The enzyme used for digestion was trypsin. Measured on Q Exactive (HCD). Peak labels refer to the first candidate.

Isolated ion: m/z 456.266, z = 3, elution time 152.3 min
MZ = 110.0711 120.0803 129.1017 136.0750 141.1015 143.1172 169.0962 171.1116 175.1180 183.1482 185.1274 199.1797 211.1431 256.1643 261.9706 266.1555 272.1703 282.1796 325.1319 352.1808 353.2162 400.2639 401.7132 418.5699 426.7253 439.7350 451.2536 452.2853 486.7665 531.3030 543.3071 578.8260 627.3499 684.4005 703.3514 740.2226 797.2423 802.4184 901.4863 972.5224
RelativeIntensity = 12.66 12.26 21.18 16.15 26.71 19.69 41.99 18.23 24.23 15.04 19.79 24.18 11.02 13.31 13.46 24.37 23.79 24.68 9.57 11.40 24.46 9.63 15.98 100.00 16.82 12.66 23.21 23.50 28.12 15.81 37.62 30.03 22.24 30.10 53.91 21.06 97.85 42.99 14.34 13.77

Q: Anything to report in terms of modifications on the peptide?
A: No, nothing to report.

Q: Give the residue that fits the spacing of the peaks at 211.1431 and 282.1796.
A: The interval measures 71.0365 and matches alanine (A), residue mass 71.0371.

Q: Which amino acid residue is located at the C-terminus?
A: R, that is, arginine.

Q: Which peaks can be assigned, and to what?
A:
175.1180 → y1
272.1703 → y2
400.2639 → y3
531.3030 → y4
266.1555 → y4²⁺
703.3514 → y6
352.1808 → y6²⁺
802.4184 → y7
401.7132 → y7²⁺
901.4863 → y8
972.5224 → y9
486.7665 → y9²⁺
543.3071 → y10²⁺
578.8260 → y11²⁺
627.3499 → y12²⁺
418.5699 → y12³⁺
211.1431 → b2
282.1796 → b3
183.1482 → a2
141.1015 → int. PA-CO
143.1172 → int. AV-CO
169.0962 → int. PA
171.1116 → int. AV
185.1274 → int. AL
256.1643 → int. ALA
353.2162 → int. PALA
452.2853 → int. PALAV

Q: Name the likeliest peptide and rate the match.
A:
* IPALAVVGDMKPR (0.99)